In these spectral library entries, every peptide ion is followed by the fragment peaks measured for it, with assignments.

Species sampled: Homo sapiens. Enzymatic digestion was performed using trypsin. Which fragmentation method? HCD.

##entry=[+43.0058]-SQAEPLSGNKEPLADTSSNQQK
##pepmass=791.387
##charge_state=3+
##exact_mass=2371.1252
        mz norm. int.        ion
  1580.768          7        b15
  1317.612          7        y12
  1188.579         48        y11
  1184.552          6        b11
  1175.561          6
  1108.537         18
  1057.521         14     y20^2+
  1012.986          8 y19-H2O^2+
   978.448         25         y9
   957.482        100     y18^2+
   948.983         25 y18-NH3^2+
   948.472         13 y18-H2O^2+
   907.415         29         y8
   852.415         16     y16^2+
   837.409          6
   782.873         13
   781.395          6
   774.359         13     y7-H2O
   769.384          6
   737.366         19
   726.379         24
   708.365         15
   691.339         14         y6
   679.346          6
   604.300         12         y5
   597.340          7
   560.080         19
   559.988          7
   549.196          8
   474.241         18
   459.185         20         b4
   416.177          7
   330.140         58         b3
   287.132         12
   267.688          6
   259.103         26         b2
   241.092         34     b2-H2O
   216.098         14
   198.087         16
   183.149          8
Confidence: 90%

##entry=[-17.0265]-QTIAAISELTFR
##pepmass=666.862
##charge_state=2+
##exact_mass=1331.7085
        mz norm. int.        ion
  1007.548          9         y9
   961.467          2
   936.513         29         y8
   895.423          2
   865.476         47         y7
   834.449         11
   829.441          2
   752.392         80         y6
   700.418          2
   660.616          3
   651.954          2
   587.323          6
   559.008          4
   558.916          8
   536.318          9         y4
   468.245         28         b5
   429.089         26
   423.233          6         y3
   418.996          3
   397.208         64         b4
   369.212          7         a4
   359.028        100
   355.069         27
   341.017         12
   340.187          3
   326.170         26         b3
   322.189          3         y2
   308.160         19     b3-H2O
   299.060          6
   286.038          3
   285.010         10
   280.165          4
   267.098          2
   244.165          3
   239.095         12
   227.102          8
   225.042         10
   175.119          9         y1
   167.055          8
   149.045          3
Confidence: 99%

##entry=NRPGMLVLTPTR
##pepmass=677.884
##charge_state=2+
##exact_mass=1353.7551
        mz norm. int.        ion
  1198.658          5
  1180.648          7        b11
  1152.654         10        a11
  1136.619          4
  1084.617        100        y10
  1040.591          8
   987.565          8         y9
   982.549         21         b9
   964.541          5     b9-H2O
   954.554         10         a9
   938.519          7
   930.542          4         y8
   881.501         12         b8
   853.507          5         a8
   799.503         12         y7
   768.417         14         b7
   686.418         12         y6
   669.375         36 prec-NH3^2+
   668.879         14 prec-H2O^2+
   660.369          4
   655.871         33
   647.359          5
   612.350          7 y11-NH3^2+
   587.351         15         y5
   556.266          4         b5
   542.812          8     y10^2+
   498.274          6 internal PGMLV
   474.267          9         y4
   457.240          5     y4-NH3
   399.205          7 internal PGML
   373.219         13         y3
   356.192         30     y3-NH3
   286.122          7 internal PGM
   271.151         44         b2
   259.140          5     y2-NH3
   254.125         55     b2-NH3
   237.098          8
   212.103          6
   199.108          6 internal TP
   175.119         34         y1
Confidence: 99%

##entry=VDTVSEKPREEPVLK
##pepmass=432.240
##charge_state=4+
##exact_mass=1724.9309
        mz norm. int.        ion
  1165.611          9
  1052.541         10
   706.403         35 y12^2+ isotope
   705.902         33     y12^2+
   684.344         11     b12^2+
   675.362          7
   656.367        100     y11^2+
   612.851         12     y10^2+
   593.753         13
   583.314          8
   561.753          8
   559.774         15
   548.326         10      y9^2+
   547.302          7
   542.961         37     y14^3+
   536.960         14
   526.772          9
   504.952         13 y13^3+ isotope
   504.618         12     y13^3+
   484.280         11      y8^2+
   476.273         15
   470.936         12     y12^3+
   356.091          7
   328.095         11
   298.139         10     b3-H2O
   276.154         10
   260.196         13         y2
   258.145          4 internal EK
   217.082         14 internal DT
   210.950          8
   208.953          8
   201.123          9 internal TV
   199.071         10 internal DT-H2O
   191.048          8
   189.087         21 internal DT-CO
   187.107          8         a2
   173.128         20 internal TV-CO
   169.097          4
   147.113         21         y1
   144.065          8
Confidence: 99%

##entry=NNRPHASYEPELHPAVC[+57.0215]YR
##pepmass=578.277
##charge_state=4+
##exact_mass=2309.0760
        mz norm. int.        ion
  1295.583          5        b11
  1069.481         14         b9
  1015.512          5         y8
   918.444          5
   902.431          8         y7
   810.880          7     y13^2+
   783.888          9
   765.371        100         y6
   734.353         15
   727.405          5
   725.345          6
   704.836         10     b12^2+
   677.327          5 y11-H2O^2+ isotope
   676.826          5 y11-H2O^2+
   669.833          9
   668.319         15         y5
   648.292         28     b11^2+
   621.307         23     y10^2+
   619.305         11         b5
   597.282         12         y4
   574.274          9 prec-NH3^4+ isotope
   574.023          9 prec-NH3^4+
   558.776         18
   535.244         17      b9^2+
   524.752          9
   523.264          5
   516.247          5
   508.252         57
   461.723          7  b8-H2O^2+
   395.204          7
   389.190          9      b7^2+
   383.189         22      y6^2+
   380.188          5  b7-H2O^2+
   345.675          7      b6^2+
   340.188          7 internal PEL
   310.156         17      b5^2+
   296.159         11
   287.645          5
   227.102          9 internal EP
   175.119          6         y1
Confidence: 99%